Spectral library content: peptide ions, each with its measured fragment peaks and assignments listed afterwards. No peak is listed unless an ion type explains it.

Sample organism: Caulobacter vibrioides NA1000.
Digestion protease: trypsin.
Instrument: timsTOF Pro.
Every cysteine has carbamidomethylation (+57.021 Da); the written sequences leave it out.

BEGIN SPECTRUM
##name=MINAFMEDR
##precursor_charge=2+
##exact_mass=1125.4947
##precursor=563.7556
No.	ProductMz	height	annotation
1	217.135	211	a2+
2	245.131	50	b2+
3	290.149	54	y2+
4	333.156	69	internal NAF
5	359.174	151	b3+
6	419.191	91	y3+
7	533.207	88	y4-NH3+
8	550.231	353	y4+
9	697.298	473	y5+
10	768.332	314	y6+
11	865.350	170	y7-NH3+
12	882.375	999	y7+
13	995.448	57	y8+
END SPECTRUM
Chance of being right: 99%

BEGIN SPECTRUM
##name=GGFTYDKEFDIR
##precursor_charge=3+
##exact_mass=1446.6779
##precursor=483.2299
No.	ProductMz	height	annotation
1	237.122	141	internal TY-CO
2	265.120	117	internal TY
3	288.203	999	y2+
4	403.233	123	y3+
5	461.738	450	y7++
6	508.239	115	internal TYDK
7	534.268	132	y8-H2O++
8	543.268	304	y8++
9	550.298	628	y4+
10	585.280	194	y9-NH3++
11	661.327	221	y5-H2O+
12	679.341	749	y5+
13	807.432	450	y6+
14	922.457	452	y7+
15	1186.569	417	y9+
END SPECTRUM
Chance of being right: 90%

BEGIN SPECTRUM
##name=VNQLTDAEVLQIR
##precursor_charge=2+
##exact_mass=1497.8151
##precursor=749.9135
No.	ProductMz	height	annotation
1	243.107	109	internal NQ
2	288.202	100	y2+
3	325.149	85	b3-NH3+
4	342.176	608	b3+
5	356.191	79	internal NQL
6	416.261	228	y3+
7	427.265	48	a4+
8	438.236	45	b4-NH3+
9	455.260	213	b4+
10	529.344	389	y4+
11	538.299	46	b5-H2O+
12	556.308	59	b5+
13	628.412	348	y5+
14	643.356	84	y11++
15	757.455	339	y6+
16	828.491	334	y7+
17	854.390	42	b8-NH3+
18	871.415	55	b8+
19	943.521	470	y8+
20	1026.548	61	y9-H2O+
21	1044.566	999	y9+
22	1157.651	357	y10+
23	1267.697	258	y11-H2O+
24	1285.712	86	y11+
25	1286.714	131	y11+ 13C
26	1399.755	40	y12+
27	1498.823	147	precursor+
END SPECTRUM
Chance of being right: 99%